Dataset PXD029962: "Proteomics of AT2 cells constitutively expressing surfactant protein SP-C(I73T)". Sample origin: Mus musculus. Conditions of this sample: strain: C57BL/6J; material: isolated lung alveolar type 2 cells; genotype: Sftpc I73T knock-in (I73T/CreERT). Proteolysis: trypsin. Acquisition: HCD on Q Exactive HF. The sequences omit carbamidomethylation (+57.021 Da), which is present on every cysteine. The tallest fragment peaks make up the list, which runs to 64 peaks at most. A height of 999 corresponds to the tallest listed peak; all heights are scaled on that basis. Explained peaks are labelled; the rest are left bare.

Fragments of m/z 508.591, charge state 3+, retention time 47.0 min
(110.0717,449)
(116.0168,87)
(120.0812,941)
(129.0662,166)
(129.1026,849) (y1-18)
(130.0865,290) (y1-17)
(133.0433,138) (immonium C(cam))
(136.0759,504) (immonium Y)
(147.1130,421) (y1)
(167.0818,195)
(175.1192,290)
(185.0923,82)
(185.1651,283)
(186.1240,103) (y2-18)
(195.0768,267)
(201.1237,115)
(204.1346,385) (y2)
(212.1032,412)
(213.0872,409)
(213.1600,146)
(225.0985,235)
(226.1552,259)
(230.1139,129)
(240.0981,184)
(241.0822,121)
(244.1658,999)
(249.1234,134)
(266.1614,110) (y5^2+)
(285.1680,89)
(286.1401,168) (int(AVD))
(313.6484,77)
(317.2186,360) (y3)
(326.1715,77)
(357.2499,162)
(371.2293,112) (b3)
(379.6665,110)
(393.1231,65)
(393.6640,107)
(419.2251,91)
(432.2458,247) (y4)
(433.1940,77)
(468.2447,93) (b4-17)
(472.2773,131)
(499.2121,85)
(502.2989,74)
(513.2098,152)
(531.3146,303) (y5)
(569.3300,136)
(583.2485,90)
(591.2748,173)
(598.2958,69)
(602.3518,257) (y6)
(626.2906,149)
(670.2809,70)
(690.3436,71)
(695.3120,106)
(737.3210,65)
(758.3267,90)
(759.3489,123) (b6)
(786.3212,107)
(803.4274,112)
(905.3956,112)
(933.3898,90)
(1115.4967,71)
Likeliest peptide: KLENCNYAVDLGK
Confidence: confident
PTMs: only the fixed ones; Molecular formula: C65H106N18O22S; Intensity explained: 34%; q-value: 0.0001; From protein: Plastin-2 (Lcp1, Q61233); Organism: Mus musculus; Measured neutral mass: 1522.751 Da